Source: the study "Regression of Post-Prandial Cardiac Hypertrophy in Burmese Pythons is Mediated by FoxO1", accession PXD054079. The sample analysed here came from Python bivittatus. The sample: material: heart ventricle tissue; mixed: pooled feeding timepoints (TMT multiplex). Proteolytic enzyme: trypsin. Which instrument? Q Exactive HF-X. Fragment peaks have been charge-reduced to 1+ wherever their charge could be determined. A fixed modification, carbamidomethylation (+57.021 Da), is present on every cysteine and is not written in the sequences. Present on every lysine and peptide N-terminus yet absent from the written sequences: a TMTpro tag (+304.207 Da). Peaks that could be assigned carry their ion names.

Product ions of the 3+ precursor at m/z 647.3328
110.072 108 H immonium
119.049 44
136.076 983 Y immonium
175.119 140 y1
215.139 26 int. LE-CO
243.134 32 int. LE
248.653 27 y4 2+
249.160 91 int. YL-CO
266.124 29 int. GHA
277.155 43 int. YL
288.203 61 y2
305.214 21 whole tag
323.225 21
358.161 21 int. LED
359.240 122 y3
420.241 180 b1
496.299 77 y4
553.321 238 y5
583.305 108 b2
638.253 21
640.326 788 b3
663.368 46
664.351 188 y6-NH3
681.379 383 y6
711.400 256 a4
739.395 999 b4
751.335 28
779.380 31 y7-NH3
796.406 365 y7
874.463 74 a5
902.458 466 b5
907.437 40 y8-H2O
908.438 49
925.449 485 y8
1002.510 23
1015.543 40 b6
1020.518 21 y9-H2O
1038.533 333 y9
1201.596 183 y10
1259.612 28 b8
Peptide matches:
1) DYGVYLEDQGHALR - 0.99
Mods: only the fixed ones
Bonds covered: 13 of 13
Residues whose order the peaks leave open: none